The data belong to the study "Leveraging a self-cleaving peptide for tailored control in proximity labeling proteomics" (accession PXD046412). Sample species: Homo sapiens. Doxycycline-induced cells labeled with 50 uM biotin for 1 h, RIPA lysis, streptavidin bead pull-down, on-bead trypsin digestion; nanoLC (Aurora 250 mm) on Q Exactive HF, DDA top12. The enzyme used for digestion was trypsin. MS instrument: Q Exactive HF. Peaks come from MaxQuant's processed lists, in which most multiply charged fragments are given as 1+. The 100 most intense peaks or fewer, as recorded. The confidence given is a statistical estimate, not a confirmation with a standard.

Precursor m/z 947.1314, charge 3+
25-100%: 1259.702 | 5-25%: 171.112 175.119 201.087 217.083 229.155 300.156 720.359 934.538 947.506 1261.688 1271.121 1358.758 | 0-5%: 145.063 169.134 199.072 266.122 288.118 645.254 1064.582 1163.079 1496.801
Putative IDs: {"VAESEGTYDTYQHVPVESFAEVLLR": "90%"}
Calculated mass: 2838.3712 Da; Bonds covered: 6 of 24; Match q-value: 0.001; Species: Homo sapiens; Precursor neutral mass: 2838.372 Da; Termini: one end was not made by the enzyme
Assignments:
  171.112 b2
  175.119 y1
  199.072 ES-H2O internal
  201.087 AE internal
  217.083 ES internal
  288.118 AES internal
  300.156 b3
  934.538 y8
  1259.702 y11
  1358.758 y12